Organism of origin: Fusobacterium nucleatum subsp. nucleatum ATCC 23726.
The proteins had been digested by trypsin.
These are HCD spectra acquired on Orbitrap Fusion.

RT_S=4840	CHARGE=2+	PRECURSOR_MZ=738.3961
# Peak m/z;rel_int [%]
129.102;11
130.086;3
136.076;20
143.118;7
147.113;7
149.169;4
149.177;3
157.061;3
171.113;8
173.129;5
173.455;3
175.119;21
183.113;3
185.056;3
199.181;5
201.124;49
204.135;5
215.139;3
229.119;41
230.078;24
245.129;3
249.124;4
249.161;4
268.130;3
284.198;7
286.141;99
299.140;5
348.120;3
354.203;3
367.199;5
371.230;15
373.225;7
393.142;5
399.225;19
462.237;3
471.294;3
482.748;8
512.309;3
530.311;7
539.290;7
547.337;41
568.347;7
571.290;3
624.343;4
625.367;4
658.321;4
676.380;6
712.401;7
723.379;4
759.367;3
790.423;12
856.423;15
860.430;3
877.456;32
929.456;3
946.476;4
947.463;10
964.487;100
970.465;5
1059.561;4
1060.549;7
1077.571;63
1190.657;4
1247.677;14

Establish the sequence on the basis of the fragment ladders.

The precursor m/z of 738.3961 at charge 2+ translates to a neutral mass of 1474.778 Da.

The y-ion series, read from the C-terminus, with a start of 19.018 (water plus a proton):
y1 175.119: +156.101 = R
y? 547.337: +372.218 = a gap, not read here
y? 676.380: +129.043 = E
y? 790.423: +114.043 = N
y? 877.456: +87.033 = S
y? 964.487: +87.031 = S
y? 1077.571: +113.084 = L/I
y? 1190.657: +113.086 = L/I
y? 1247.677: +57.020 = G
From the last y ion to the intact peptide (MH+): 228.11 = perhaps D + L/I, or E + V, or M + P (order unknown)

b ions in order from the N-terminus, measured from a proton (1.007):
b2 229.119: +228.112 = perhaps D + L/I, or E + V, or M + P (order unknown)
b3 286.141: +57.022 = G
b4 399.225: +113.084 = L/I
b5 512.309: +113.084 = L/I
b? 929.456: +417.147 = a gap, not read here

The steps fix [gap 228.112]GLLSSNE[gap 372.218]R, where a mass stands for residues that they leave open. Read L as L or I.

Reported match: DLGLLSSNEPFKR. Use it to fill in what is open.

- DL: calculated 228.111, observed 228.112
- PFK: calculated 372.216, observed 372.218
The whole peptide comes to 1474.778 Da, against 1474.778 measured.

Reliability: near certain, 99%
Matched peaks: 175.119: y1, 547.337: y4, 676.380: y5, 790.423: y6, 877.456: y7, 964.487: y8, 482.748: y8^2+, 1077.571: y9, 539.290: y9^2+, 1190.657: y10, 1247.677: y11, 624.343: y11^2+, 229.119: b2, 286.141: b3, 399.225: b4, 512.309: b5, 929.456: b9, 530.311: y4-NH3, 860.430: y7-NH3, 946.476: y8-H2O, 947.463: y8-NH3, 1059.561: y9-H2O, 1060.549: y9-NH3, 268.130: b3-H2O, 201.124: a2, 371.230: a4, 143.118: int. LG-CO, 171.113: int. LG, 245.129: int. PF, 284.198: int. LGL, 373.225: int. PFK